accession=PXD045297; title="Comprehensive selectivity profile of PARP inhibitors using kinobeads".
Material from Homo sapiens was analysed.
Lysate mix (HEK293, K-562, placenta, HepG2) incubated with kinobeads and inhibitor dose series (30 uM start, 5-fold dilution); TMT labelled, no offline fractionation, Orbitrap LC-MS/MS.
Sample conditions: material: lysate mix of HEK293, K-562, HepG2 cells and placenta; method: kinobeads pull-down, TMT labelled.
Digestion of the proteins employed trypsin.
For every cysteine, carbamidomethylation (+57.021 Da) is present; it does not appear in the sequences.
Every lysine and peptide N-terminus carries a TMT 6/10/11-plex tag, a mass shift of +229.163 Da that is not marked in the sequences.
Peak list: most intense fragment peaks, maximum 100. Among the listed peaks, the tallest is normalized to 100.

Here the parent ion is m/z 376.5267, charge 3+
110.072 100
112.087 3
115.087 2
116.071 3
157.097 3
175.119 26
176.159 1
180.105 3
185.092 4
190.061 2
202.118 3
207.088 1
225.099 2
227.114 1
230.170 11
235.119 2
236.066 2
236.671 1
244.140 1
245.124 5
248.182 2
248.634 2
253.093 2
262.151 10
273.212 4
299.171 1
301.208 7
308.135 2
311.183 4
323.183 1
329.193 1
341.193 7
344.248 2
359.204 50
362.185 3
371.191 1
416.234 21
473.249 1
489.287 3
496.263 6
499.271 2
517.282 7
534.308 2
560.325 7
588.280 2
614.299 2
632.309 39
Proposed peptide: ADTDHPSR (confident, 99%)
Molecular formula: C43[13C]4H75N14[15N]O17; Calculated mass: 1126.5570 Da; Bonds covered: 7 of 7; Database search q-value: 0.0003; Species: Homo sapiens
Identified fragments: 110.072 is imm(H), 112.087 is imm(R-NH3), 157.097 is int. PS-CO, 175.119 is y1, 180.105 is y3²⁺, 185.092 is int. PS, 225.099 is int. DH-CO, 230.170 is intact tag, 235.119 is int. HP, 244.140 is y2-H2O, 245.124 is y2-NH3, 248.634 is y4²⁺, 253.093 is int. DH, 262.151 is y2, 273.212 is a1, 301.208 is b1, 341.193 is y3-H2O, 359.204 is y3, 416.234 is b2, 489.287 is a3, 496.263 is y4, 499.271 is b3-H2O, 517.282 is b3, 614.299 is b4-H2O, 632.309 is b4